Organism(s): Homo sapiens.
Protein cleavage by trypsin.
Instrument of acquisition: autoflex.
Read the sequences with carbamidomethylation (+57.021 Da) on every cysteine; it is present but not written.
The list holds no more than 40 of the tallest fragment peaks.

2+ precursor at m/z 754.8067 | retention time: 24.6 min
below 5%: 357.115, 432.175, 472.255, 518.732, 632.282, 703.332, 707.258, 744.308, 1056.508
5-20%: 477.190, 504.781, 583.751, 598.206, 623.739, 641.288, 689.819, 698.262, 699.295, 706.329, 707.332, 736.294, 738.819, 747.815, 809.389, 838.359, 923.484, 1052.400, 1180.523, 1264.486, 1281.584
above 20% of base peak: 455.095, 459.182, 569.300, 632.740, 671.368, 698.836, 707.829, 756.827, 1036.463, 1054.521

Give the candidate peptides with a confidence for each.
IMPDSNDS(ph)PPAER, high

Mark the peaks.
632.740 (y11²⁺); 569.300 (y5); 1264.486 (y11); 698.262 (y12²⁺); 623.739 (y11-H2O²⁺); 736.294 (y6); 583.751 (y11-H3PO4²⁺); 1052.400 (y9); 472.255 (y4)